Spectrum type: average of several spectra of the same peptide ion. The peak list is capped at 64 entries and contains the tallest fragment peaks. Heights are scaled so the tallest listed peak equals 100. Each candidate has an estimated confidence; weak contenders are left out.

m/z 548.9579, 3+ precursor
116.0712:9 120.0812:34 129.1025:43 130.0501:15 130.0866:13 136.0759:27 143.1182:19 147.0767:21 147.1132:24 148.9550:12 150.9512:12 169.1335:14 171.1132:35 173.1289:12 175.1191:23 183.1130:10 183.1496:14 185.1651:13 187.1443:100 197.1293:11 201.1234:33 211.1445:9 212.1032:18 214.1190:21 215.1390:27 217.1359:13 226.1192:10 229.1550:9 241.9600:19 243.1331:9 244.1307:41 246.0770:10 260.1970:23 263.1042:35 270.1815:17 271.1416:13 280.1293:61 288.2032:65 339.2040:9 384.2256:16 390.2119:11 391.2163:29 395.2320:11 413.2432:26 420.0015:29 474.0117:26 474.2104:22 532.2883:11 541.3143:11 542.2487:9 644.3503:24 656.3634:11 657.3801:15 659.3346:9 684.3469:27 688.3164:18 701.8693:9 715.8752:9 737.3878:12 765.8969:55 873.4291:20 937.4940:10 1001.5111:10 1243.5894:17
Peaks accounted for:
129.1025 → y1-H2O
130.0866 → y1-NH3
136.0759 → Y immonium
147.1132 → y1
187.1443 → a2
197.1293 → b2-H2O
215.1390 → b2
260.1970 → y2
659.3346 → y11++
684.3469 → b12-H2O++
715.8752 → y12++
937.4940 → y8
Best match: TLIDQHNLTYADLK, strong
Mods: none; Formula: C73H117N19O24; Share of listed intensity explained: 24%; Residues whose order the peaks leave open: T1-L2, D4-H6, N7-D12

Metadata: Source organism: Escherichia coli. Fragmentation by HCD.